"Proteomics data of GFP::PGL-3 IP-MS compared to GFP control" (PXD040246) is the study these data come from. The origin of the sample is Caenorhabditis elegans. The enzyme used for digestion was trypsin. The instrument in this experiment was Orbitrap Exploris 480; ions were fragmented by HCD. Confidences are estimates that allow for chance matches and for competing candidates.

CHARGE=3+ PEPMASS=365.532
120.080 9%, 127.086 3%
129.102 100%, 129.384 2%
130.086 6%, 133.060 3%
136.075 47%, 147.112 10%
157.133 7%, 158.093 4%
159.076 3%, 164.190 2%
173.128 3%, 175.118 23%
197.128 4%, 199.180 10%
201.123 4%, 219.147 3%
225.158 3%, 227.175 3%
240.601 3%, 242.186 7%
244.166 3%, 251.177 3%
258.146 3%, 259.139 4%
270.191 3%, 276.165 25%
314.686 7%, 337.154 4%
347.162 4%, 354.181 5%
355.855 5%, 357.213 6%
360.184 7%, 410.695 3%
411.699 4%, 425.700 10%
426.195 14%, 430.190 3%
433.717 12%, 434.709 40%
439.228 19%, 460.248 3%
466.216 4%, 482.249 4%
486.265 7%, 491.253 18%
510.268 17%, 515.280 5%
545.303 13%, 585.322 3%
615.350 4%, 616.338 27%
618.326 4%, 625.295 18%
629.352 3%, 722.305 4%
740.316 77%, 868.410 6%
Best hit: ILKDDAYTR [0.99]
Chemical formula: C48H79N13O16; Intensity explained: 55%; Cleavages seen: 8 of 8; Taxon: Caenorhabditis elegans; Measured neutral mass: 1093.574 Da
Peak annotations: 175.12 y1, 276.17 y2, 439.23 y3, 510.27 y4, 625.30 y5, 740.32 y6, 868.41 y7, 434.71 y7++, 491.25 y8++, 227.18 b2, 585.32 b5, 158.09 y1-NH3, 259.14 y2-NH3, 722.31 y6-H2O, 425.70 y7-H2O++, 426.20 y7-NH3++, 482.25 y8-H2O++, 199.18 a2, 242.19 int. LK, 357.21 int. LKD, 430.19 int. KDDA, 136.08 Y immonium